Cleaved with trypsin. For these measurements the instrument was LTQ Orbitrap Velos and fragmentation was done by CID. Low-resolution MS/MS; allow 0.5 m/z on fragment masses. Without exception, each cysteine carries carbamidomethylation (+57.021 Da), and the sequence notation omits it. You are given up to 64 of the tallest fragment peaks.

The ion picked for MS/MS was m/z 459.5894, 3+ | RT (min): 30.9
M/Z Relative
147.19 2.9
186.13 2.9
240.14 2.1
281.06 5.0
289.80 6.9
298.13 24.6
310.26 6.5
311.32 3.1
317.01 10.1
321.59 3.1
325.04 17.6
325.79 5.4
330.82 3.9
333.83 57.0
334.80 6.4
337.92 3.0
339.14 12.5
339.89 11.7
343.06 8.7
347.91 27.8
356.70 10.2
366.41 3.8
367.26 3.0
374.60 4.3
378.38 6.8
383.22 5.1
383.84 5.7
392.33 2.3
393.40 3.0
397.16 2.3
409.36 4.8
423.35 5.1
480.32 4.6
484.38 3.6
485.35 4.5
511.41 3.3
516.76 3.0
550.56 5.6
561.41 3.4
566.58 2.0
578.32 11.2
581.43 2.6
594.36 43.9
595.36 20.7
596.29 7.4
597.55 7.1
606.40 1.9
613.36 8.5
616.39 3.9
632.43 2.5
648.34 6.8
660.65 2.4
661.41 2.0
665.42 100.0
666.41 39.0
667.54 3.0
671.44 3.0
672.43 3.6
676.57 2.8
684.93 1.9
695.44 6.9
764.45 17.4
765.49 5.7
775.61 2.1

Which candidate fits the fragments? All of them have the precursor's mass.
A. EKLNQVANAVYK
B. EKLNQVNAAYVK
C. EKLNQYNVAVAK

A, peptide EKLNQVANAVYK. b and y ions matched to peaks: 15 for A, 12 for B and 7 for C.

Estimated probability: 0.99
Annotation: 147.19 = y1, 310.26 = y2, 409.36 = y3, 480.32 = y4, 594.36 = y5, 665.42 = y6, 764.45 = y7, 485.35 = b4, 613.36 = b5, 356.70 = b6 2+, 240.14 = b2-H2O, 347.91 = b6-H2O 2+, 666.41 = y6 isotope